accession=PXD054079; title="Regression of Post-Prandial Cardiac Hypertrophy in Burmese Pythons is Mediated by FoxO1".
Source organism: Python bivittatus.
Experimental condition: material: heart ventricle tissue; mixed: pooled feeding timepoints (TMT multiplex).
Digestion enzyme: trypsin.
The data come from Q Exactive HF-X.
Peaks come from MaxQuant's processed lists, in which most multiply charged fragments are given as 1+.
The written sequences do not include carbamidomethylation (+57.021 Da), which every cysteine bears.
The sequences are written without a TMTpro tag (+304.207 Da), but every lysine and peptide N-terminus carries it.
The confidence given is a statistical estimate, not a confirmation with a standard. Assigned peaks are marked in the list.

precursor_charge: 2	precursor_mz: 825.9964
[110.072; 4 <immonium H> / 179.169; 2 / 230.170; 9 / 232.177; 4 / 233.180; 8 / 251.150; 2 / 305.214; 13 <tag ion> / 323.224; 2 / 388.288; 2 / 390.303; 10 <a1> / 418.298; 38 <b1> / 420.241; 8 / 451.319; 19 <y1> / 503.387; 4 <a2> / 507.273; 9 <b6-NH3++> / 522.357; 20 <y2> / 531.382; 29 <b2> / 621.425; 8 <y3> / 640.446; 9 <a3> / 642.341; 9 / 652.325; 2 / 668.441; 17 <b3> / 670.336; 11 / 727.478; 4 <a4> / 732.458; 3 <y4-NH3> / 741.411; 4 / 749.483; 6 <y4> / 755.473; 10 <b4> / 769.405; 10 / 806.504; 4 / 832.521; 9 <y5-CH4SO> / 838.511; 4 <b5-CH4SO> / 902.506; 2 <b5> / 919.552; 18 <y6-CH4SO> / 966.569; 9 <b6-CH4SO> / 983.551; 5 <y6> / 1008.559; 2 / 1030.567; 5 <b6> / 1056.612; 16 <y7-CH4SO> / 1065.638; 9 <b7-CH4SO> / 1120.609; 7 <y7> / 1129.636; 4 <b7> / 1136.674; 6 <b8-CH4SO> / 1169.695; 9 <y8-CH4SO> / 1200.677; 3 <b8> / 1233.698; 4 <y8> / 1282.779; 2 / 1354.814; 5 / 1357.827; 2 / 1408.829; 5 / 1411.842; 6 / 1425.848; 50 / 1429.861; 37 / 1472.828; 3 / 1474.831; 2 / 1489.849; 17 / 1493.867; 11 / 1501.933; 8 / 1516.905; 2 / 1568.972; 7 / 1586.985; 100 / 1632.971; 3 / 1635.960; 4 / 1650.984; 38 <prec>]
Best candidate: LLHSM(ox)QVAK (99%)
Modifications: oxidation on M5; Formula: C61[13C]14H129N15[15N]4O19S; Calculated mass: 1649.9784 Da; Precursor mass error: -0.1 ppm; Intensity explained: 51%; Bonds covered: 8 of 8; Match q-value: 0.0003; Protein's organism: Python bivittatus; Precursor neutral mass: 1649.978 Da; Order not shown by the fragments: none